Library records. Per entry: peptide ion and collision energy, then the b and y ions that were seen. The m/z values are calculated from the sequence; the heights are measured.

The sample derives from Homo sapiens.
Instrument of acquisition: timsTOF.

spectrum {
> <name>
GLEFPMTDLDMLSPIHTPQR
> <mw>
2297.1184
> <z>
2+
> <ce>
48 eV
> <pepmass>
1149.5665
(300.155 : 652) (b3+)
(400.230 : 729) (y3+)
(447.224 : 831) (b4+)
(501.278 : 525) (y4+)
(675.317 : 517) (b6+)
(776.365 : 491) (b7+)
(848.474 : 1000) (y7+)
(1119.503 : 347) (b10+)
(1179.630 : 619) (y10+)
(1363.627 : 356) (b12+)
}

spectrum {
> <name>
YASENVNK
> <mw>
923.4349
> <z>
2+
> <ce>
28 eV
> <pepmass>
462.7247
(235.108 : 39) (b2+)
(261.156 : 93) (y2+)
(322.140 : 77) (b3+)
(360.224 : 139) (y3+)
(474.267 : 82) (y4+)
(565.225 : 63) (b5+)
(603.310 : 141) (y5+)
(664.294 : 67) (b6+)
(690.342 : 1000) (y6+)
(761.379 : 359) (y7+)
}

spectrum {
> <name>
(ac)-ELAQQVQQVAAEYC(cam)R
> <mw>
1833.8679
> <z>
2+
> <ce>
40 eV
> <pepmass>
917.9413
(335.150 : 540) (y2+)
(484.240 : 349) (b4+)
(498.213 : 817) (y3+)
(612.299 : 937) (b5+)
(627.255 : 413) (y4+)
(698.293 : 580) (y5+)
(711.367 : 587) (b6+)
(769.330 : 881) (y6+)
(839.426 : 413) (b7+)
(868.398 : 1000) (y7+)
(996.457 : 500) (y8+)
(1066.553 : 286) (b9+)
(1124.515 : 484) (y9+)
(1137.590 : 373) (b10+)
(1208.627 : 254) (b11+)
(1223.584 : 452) (y10+)
(1337.670 : 516) (b12+)
(1351.642 : 643) (y11+)
}

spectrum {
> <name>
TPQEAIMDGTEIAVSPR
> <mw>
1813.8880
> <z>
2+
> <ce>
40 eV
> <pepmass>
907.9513
(359.204 : 657) (y3+)
(456.209 : 394) (b4+)
(458.272 : 640) (y4+)
(527.246 : 1000) (b5+)
(529.309 : 337) (y5+)
(640.330 : 588) (b6+)
(771.371 : 566) (b7+)
(771.436 : 240) (y7+)
(872.484 : 406) (y8+)
(886.398 : 194) (b8+)
(929.505 : 263) (y9+)
(943.419 : 486) (b9+)
(1044.532 : 309) (y10+)
(1173.509 : 314) (b11+)
(1175.573 : 326) (y11+)
(1286.593 : 314) (b12+)
(1288.657 : 457) (y12+)
(1357.630 : 337) (b13+)
(1488.736 : 400) (y14+)
}

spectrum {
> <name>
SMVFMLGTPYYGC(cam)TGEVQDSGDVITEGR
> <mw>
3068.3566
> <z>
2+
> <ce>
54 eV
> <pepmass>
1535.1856
(462.231 : 1000) (y4+)
(575.315 : 662) (y5+)
(674.383 : 873) (y6+)
(846.432 : 704) (y8+)
(867.410 : 605) (b8+)
(1127.526 : 352) (b10+)
}

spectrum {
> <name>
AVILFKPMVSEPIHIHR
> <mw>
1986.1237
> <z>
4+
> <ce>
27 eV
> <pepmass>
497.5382
(386.732 : 1000) (y6++)
(425.262 : 286) (y3+)
(562.321 : 655) (y4+)
(658.351 : 345) (y11++)
(772.458 : 227) (y6+)
(901.500 : 218) (y7+)
(988.532 : 141) (y8+)
(1087.601 : 304) (y9+)
(1218.641 : 409) (y10+)
}

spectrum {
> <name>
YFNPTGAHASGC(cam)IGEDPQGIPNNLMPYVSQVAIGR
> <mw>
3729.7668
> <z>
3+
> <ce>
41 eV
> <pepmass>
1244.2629
(232.140 : 656) (y2+)
(345.224 : 984) (y3+)
(416.262 : 977) (y4+)
(730.421 : 375) (y7+)
(829.938 : 461) (y15++)
(914.991 : 383) (y17++)
(1027.546 : 1000) (y19++)
(1036.960 : 555) (b20++)
(1089.605 : 273) (y10+)
(1199.530 : 281) (b23++)
(1220.646 : 422) (y11+)
(1256.072 : 391) (b24++)
(1321.592 : 852) (b25++)
(1333.730 : 180) (y12+)
(1658.264 : 797) (b31++)
(1658.868 : 234) (y15+)
(1677.696 : 547) (b16+)
}

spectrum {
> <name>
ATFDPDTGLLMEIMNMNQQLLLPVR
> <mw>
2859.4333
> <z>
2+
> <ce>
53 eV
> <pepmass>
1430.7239
(371.240 : 673) (y3+)
(484.324 : 524) (y4+)
(597.408 : 1000) (y5+)
(647.267 : 401) (b6+)
(838.551 : 510) (y7+)
(918.420 : 279) (b9+)
(1031.504 : 245) (b10+)
(1291.588 : 428) (b12+)
(1404.672 : 354) (b13+)
(1569.860 : 469) (y13+)
}

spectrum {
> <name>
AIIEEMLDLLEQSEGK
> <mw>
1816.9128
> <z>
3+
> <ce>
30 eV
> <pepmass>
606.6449
(548.267 : 1000) (y5+)
(556.298 : 594) (b5+)
(677.310 : 1000) (y6+)
(687.338 : 760) (b6+)
(790.394 : 583) (y7+)
(915.449 : 521) (b8+)
(1018.505 : 427) (y9+)
}

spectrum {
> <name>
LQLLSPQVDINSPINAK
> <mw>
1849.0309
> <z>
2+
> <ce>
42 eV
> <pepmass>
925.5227
(242.150 : 792) (b2+)
(355.234 : 1000) (b3+)
(445.277 : 700) (y4+)
(468.318 : 450) (b4+)
(542.330 : 733) (y5+)
(555.350 : 617) (b5+)
(629.362 : 350) (y6+)
(743.405 : 742) (y7+)
(780.461 : 333) (b7+)
(879.530 : 367) (b8+)
(971.516 : 658) (y9+)
(994.557 : 367) (b9+)
(1070.584 : 725) (y10+)
(1107.641 : 675) (b10+)
(1221.684 : 325) (b11+)
(1295.695 : 792) (y12+)
(1382.727 : 867) (y13+)
(1495.812 : 658) (y14+)
(1608.896 : 733) (y15+)
}

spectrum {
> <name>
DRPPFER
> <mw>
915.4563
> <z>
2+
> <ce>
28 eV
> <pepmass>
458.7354
(272.135 : 694) (b2+)
(304.162 : 110) (y2+)
(369.188 : 206) (b3+)
(451.230 : 256) (y3+)
(466.241 : 86) (b4+)
(548.283 : 193) (y4+)
(613.309 : 239) (b5+)
(645.336 : 1000) (y5+)
(742.352 : 528) (b6+)
(801.437 : 246) (y6+)
}